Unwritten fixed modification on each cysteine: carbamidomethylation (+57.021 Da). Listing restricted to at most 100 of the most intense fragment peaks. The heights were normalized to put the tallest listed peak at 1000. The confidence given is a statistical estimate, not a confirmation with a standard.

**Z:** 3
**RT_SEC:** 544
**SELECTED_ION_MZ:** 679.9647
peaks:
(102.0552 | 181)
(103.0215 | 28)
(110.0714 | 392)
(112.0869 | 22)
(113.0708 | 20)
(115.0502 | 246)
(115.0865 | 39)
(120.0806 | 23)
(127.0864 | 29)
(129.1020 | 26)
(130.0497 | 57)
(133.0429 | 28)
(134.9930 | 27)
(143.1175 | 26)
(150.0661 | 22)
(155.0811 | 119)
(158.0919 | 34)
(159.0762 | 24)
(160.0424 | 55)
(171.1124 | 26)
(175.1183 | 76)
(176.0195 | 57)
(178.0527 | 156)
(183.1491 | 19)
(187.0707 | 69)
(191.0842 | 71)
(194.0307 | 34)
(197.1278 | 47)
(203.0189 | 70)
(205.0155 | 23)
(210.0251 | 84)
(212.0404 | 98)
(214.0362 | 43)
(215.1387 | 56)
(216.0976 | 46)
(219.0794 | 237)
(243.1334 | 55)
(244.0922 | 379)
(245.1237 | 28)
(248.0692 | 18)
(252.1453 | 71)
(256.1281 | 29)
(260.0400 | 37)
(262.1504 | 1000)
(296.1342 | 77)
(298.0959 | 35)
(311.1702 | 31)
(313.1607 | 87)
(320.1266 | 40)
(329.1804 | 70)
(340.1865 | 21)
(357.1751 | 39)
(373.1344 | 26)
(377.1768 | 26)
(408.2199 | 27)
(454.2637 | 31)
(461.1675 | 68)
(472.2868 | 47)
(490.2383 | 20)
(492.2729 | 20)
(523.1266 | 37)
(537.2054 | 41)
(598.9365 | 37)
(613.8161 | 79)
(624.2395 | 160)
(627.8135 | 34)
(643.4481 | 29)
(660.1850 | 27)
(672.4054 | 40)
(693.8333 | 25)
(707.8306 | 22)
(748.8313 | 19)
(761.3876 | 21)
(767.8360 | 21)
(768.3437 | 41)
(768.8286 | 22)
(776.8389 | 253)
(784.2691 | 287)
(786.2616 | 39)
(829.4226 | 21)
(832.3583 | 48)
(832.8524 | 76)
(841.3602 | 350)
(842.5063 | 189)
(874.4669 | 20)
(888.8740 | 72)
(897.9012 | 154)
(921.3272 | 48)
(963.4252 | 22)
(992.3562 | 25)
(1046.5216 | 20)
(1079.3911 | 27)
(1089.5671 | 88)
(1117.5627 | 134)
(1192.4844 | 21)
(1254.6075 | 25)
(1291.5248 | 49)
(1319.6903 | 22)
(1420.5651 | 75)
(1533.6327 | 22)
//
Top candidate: GGEIEGFRLSAHCSCDSR
How sure: firm, 99%
Next best: none
Chemical formula: C81H128N28O30S2
Monoisotopic mass: 2036.8793 Da
Explained intensity: 65%
Protein: Transforming growth factor beta-1 proprotein (TGFB1, P01137)
Organism: Homo sapiens
Order not fixed by the main ion series: G6-R8
Fragment ions: immonium E (102.0552) | immonium H (110.0714) | immonium R-NH3 (112.0869) | b2 (115.0502) | immonium F (120.0806) | immonium C(cam) (133.0429) | y1-NH3 (158.0919) | int(SA) (159.0762) | y1 (175.1183) | int(GE) (187.0707) | int(EI-CO) (215.1387) | a3 (216.0976) | int(EI) (243.1334) | b3 (244.0922) | y2-NH3 (245.1237) | int(CS) (248.0692) | y2 (262.1504) | int(SAH) (296.1342) | int(HC) (298.0959) | a4 (329.1804) | b4 (357.1751) | y3 (377.1768) | y7++ (461.1675) | int(EGFR) (490.2383) | int(CSCD) (523.1266) | y4 (537.2054) | y15+++ (598.9365) | y5 (624.2395) | b12++ (627.8135) | b13++ (707.8306) | y13-H2O++ (767.8360) | y13++ (776.8389) | y6 (784.2691) | y14-H2O++ (832.3583) | y14-NH3++ (832.8524) | y14++ (841.3602) | b16++ (888.8740) | y15++ (897.9012) | y7 (921.3272) | y8 (992.3562) | b10 (1046.5216) | y9 (1079.3911) | a11 (1089.5671) | b11 (1117.5627) | y10 (1192.4844)

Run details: The sample is from Homo sapiens. Recombinant LAP of TGF-beta1 incubated with or without PAD2, digested and analysed by LC-MS/MS on a Q Exactive, including inclusion-list targeted MS/MS runs. Conditions of this sample: material: recombinant latency-associated peptide of TGF-beta1; treatment: PAD2 citrullination. Proteins were proteolysed with trypsin. For these spectra the fragmentation method was HCD.